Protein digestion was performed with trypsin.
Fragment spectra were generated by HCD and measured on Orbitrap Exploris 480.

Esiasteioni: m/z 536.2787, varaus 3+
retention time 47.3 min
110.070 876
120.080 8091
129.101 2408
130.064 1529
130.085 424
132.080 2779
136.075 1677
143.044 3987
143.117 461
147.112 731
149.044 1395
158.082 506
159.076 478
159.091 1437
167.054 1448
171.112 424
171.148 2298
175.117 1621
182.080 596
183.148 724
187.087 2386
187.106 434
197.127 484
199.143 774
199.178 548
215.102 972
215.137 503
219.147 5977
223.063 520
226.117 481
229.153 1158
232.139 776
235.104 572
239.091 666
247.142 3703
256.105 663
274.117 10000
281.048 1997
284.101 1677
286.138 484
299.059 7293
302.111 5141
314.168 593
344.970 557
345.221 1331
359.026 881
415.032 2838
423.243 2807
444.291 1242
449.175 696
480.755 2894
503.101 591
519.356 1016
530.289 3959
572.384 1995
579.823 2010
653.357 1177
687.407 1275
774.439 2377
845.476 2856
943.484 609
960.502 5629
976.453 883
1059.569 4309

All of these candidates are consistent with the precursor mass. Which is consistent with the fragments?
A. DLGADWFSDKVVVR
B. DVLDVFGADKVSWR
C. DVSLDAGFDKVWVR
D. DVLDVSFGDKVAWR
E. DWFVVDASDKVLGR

(E)
Ion types: b and y; matched: 2 for A, 2 for B, 3 for C, 3 for D and 17 for E.

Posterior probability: 99%
Assignments: 274.117 a2; 120.080 imm. F; 219.147 int FV-CO; 960.502 y9; 302.111 b2; 1059.569 y10; 530.289 y10++; 247.142 int FV; 480.755 y9++; 845.476 y8; 423.243 y8++; 774.439 y7; 171.148 int VV-CO; 579.823 y11++; 572.384 y5; 284.101 b2-H2O; 175.117 y1; 159.091 imm. W; 345.221 y3; 687.407 y6; 444.291 y4; 653.357 y12++; 215.102 int VD; 232.139 y2; 199.143 int VV; 449.175 b3; 943.484 y9-NH3; 314.168 int VVD; 286.138 int VDA; 159.076 int AS; 143.117 int LG-CO; 187.106 int VD-CO; 171.112 int LG